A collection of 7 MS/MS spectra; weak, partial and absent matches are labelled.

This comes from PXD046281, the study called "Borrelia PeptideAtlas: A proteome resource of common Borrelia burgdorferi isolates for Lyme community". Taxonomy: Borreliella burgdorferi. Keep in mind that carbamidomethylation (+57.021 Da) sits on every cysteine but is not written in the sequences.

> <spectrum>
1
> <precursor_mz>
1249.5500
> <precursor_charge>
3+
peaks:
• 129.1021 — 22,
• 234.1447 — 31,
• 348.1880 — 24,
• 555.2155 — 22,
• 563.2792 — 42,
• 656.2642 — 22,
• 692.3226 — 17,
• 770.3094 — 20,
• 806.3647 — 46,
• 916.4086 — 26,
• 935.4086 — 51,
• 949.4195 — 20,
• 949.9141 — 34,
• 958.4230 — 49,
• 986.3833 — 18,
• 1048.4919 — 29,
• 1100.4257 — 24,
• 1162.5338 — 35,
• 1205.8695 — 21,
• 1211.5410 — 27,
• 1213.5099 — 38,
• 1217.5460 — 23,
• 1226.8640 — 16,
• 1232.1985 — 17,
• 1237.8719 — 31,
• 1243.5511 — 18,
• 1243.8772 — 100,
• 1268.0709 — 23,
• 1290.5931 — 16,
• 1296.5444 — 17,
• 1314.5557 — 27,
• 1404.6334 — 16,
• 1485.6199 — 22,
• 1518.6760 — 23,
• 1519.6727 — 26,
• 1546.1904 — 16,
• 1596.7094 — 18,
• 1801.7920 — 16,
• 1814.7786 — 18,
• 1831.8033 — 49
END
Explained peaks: 234.1447 = y2, 348.1880 = y3, 563.2792 = y5, 692.3226 = y6, 806.3647 = y7, 935.4086 = y8, 1048.4919 = y9, 1162.5338 = y10, 1290.5931 = y11, 1404.6334 = y12, 1518.6760 = y13, 1831.8033 = y16, 916.4086 = y16^2, 1546.1904 = y28^2, 1596.7094 = y29^2, 555.2155 = b5, 656.2642 = b6, 770.3094 = b7, 986.3833 = b9, 1100.4257 = b10, 1213.5099 = b11, 1314.5557 = b12, 1485.6199 = b14, 1801.7920 = b17, 958.4230 = b18^2, 129.1021 = y1-18, 1814.7786 = y16-17, 1296.5444 = b12-18, 949.4195 = b18-18^2, 949.9141 = b18-17^2, 1243.5511 = parent-18^3, 1243.8772 = parent-17^3, 1519.6727 = y13+i
Matches:
- N[Deamidated]TSNHTNSENLTGNSTKNPSENNQNLENESQNSK (prob. 0.75)
- NTSN[Deamidated]HTNSENLTGNSTKNPSENNQNLENESQNSK (prob. 0.20)
The peaks do not settle the modification site.

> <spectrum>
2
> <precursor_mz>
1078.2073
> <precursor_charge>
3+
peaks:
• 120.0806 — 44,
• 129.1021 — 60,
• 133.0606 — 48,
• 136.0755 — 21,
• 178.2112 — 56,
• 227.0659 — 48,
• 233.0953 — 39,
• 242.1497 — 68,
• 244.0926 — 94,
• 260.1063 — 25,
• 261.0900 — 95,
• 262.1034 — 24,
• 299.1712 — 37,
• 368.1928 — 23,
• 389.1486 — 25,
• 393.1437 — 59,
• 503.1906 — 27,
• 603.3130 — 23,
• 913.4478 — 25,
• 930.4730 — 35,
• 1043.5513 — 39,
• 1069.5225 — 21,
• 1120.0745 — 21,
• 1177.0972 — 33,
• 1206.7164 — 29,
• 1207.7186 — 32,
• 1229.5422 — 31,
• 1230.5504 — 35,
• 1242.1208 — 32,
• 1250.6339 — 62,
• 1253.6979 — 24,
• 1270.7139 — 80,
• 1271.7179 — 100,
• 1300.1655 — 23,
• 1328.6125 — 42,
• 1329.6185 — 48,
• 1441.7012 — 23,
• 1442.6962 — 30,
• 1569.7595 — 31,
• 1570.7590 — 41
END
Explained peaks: none
Matches: no peptide assigned

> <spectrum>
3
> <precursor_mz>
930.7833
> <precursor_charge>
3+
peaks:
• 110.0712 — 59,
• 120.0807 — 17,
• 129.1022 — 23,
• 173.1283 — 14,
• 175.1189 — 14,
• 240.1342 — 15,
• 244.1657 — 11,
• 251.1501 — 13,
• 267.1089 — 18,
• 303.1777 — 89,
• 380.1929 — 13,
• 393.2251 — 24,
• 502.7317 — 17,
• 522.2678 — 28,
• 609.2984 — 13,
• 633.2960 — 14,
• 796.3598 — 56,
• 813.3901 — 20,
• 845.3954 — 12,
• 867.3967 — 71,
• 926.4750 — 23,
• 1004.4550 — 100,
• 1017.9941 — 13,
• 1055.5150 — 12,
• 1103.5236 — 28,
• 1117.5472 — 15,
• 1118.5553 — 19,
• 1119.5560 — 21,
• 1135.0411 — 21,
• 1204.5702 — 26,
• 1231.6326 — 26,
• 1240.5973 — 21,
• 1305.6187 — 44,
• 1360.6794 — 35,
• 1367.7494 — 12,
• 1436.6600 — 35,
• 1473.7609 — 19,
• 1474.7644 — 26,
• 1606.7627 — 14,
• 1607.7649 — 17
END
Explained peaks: none
Matches: none found

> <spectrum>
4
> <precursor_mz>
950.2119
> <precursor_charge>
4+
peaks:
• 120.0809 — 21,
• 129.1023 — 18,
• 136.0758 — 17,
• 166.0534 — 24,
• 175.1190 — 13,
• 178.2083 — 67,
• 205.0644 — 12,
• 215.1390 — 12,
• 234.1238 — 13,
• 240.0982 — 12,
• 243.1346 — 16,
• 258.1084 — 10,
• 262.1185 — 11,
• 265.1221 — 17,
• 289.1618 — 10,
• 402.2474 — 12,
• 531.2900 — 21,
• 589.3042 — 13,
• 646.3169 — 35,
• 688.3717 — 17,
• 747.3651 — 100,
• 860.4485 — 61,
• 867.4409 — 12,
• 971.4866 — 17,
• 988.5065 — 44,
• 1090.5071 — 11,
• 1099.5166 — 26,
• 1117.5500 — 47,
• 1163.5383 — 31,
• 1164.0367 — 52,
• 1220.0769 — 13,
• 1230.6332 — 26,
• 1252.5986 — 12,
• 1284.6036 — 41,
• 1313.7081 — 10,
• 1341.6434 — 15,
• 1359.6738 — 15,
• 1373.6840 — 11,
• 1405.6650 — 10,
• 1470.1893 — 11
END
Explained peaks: none
Matches: unknown

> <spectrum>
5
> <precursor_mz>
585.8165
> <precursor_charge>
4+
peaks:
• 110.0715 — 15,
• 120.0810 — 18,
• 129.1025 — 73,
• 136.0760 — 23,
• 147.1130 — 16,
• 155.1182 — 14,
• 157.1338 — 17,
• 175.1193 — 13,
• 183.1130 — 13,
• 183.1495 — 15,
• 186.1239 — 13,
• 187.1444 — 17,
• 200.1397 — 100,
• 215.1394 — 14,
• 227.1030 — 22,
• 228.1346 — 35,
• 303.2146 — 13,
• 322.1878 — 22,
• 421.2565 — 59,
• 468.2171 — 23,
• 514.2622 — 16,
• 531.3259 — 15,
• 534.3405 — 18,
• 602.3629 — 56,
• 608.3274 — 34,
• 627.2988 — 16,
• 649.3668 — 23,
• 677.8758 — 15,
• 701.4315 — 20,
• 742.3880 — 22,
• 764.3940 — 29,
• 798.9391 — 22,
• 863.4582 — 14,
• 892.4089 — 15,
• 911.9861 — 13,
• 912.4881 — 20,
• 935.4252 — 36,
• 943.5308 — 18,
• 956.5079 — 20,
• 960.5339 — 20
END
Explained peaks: none
Matches: unassigned

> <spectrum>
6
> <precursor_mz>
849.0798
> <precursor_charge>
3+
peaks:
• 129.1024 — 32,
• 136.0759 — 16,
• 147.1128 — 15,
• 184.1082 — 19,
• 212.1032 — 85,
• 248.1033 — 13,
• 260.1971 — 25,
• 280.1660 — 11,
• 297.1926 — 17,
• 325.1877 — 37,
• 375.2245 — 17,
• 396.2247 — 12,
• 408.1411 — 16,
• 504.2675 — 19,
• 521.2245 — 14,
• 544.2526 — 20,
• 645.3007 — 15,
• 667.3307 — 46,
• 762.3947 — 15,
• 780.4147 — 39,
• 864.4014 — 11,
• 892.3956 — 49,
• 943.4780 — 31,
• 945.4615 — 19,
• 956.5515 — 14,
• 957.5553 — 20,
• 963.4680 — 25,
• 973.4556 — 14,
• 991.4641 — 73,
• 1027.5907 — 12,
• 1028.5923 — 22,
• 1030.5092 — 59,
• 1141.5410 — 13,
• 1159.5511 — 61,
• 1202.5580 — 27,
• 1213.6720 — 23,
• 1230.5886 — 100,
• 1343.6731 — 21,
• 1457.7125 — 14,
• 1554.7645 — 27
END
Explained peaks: none
Matches: none found

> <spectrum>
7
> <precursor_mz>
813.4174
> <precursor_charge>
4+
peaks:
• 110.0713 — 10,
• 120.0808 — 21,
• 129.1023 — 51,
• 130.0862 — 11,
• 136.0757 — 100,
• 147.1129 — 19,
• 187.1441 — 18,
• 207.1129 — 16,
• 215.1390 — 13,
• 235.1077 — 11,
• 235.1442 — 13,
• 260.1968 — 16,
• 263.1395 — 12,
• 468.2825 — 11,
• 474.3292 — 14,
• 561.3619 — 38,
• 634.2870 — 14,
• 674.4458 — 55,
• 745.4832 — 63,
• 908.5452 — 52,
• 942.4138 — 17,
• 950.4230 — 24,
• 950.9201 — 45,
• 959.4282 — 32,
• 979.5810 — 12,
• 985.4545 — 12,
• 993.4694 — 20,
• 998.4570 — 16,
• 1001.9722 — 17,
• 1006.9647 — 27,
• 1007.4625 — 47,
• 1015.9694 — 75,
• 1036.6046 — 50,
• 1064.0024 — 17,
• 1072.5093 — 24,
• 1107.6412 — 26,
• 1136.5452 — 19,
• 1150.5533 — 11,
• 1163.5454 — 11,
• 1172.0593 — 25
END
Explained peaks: none
Matches: unknown